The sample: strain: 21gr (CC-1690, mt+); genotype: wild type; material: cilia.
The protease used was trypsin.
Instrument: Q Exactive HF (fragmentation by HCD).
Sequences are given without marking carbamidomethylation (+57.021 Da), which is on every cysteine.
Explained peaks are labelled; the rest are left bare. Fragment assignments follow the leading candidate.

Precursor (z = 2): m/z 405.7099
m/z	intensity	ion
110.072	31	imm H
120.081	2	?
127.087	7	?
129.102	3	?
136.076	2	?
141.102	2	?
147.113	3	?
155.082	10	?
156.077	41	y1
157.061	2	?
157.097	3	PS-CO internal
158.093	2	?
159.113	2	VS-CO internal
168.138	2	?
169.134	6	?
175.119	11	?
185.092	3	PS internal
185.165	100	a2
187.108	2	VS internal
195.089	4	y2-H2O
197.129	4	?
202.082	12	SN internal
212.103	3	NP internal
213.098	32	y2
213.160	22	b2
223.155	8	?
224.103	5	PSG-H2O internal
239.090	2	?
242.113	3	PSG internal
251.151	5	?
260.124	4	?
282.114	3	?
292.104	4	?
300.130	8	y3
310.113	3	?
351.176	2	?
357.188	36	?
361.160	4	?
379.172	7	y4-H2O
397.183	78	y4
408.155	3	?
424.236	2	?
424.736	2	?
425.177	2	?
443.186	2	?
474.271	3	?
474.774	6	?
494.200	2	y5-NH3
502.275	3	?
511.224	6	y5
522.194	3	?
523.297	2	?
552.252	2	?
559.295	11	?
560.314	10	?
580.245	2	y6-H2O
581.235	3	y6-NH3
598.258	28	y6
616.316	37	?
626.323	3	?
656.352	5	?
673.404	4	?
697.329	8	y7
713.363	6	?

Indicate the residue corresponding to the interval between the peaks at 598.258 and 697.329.
Gap: 99.071 | Match: valine (V) | Residue mass: 99.068

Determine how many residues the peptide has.
The peptide is 8 residues long.

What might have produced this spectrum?
1. IVSNPSGH (almost certain, 99%)

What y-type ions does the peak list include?
y1, y2, y3, y4, y5, y6 and y7.

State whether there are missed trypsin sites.
No, none.

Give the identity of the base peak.
The annotation at m/z 185.165 is a2, which stands for the first 2 residues (IV), charge 1+, minus CO.